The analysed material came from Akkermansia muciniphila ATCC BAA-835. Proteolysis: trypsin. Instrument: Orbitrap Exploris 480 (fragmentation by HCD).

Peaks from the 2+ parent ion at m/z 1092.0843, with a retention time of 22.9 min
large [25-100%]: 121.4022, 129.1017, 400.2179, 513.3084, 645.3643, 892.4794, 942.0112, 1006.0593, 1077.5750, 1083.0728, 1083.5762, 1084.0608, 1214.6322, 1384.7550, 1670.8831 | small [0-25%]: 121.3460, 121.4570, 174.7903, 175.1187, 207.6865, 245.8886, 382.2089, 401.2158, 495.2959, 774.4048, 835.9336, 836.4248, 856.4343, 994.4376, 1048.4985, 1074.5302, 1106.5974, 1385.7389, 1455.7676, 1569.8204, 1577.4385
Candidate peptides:
1) GDKVITNAGLHGFVEKVNER [0.99]
Modifications: none | Calculated mass: 2182.1495 Da | Explained intensity: 63% | Bond coverage: 12 of 19 | Protein's organism: Akkermansia muciniphila | Precursor neutral mass: 2182.154 Da
Peak identities:
175.1187	y1
382.2089	b4-H2O
400.2179	b4
495.2959	b5-H2O
513.3084	b5
645.3643	y5
774.4048	y6
835.9336	y15++
892.4794	y16++
942.0112	y17++
1006.0593	y18++
1077.5750	y9
1083.0728	precursor-H2O++
1083.5762	precursor-NH3++
1106.5974	b11
1214.6322	y10
1384.7550	y12
1455.7676	y13
1569.8204	y14
1670.8831	y15